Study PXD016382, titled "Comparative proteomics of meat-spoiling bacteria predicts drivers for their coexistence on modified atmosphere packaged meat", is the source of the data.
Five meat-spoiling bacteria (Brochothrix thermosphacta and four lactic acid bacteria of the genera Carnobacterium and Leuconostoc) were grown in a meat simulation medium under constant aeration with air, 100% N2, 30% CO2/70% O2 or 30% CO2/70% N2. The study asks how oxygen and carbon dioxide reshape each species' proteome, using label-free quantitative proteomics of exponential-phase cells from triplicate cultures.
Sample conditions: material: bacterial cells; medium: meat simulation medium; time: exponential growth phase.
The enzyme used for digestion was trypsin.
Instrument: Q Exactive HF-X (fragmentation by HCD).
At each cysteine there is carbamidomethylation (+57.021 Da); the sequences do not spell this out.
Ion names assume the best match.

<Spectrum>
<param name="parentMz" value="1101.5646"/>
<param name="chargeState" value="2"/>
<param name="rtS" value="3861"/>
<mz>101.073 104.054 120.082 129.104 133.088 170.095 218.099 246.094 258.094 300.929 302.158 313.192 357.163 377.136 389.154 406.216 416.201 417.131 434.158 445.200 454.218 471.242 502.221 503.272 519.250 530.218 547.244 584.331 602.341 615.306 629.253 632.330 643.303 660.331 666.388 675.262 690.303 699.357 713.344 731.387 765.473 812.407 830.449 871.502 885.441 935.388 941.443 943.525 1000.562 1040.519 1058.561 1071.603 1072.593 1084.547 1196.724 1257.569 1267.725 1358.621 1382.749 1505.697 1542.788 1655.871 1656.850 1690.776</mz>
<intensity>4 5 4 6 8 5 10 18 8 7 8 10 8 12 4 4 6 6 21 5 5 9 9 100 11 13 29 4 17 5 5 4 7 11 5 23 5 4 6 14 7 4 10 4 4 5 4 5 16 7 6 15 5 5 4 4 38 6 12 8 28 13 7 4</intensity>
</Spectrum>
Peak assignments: 406.216 [y(3) +CVK], 503.272 [y(4) +P], 602.341 [y(5) +V], 731.387 [y(6) +E], 830.449 [y(7) +V], 1000.562 [y(9) +GL], 1071.603 [y(10) +A], 1267.725 [y(12) +PV], 1382.749 [y(13) +D], 1542.788 [y(14) +C], 1655.871 [y(15) +I], 246.094 [b(2) +NM], 377.136 [b(3) +M], 434.158 [b(4) +G], 547.244 [b(5) +L], 660.331 [b(6) +I], 935.388 [b(8) +CD], 129.104 [y(1)-H2O], 417.131 [b(4)-NH3], 530.218 [b(5)-NH3], 643.303 [b(6)-NH3], 218.099 [a(2)], 519.250 [a(5)], 632.330 [a(6)], 258.094 [int(PC)], 302.158 [int(MGL)], 357.163 [int(VPC)], 389.154 [int(ICD)], 104.054 [immonium M]
Proposed peptides:
1. NMMGLICDPVAGLVEVPCVK (0.90)
Precursor mass error: +19.5 ppm | Matched intensity: 68% | Bond coverage: 14 of 19 | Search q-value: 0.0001 | Order not shown by the fragments: N1-M2, P9-V10, G12-L13, C18-K20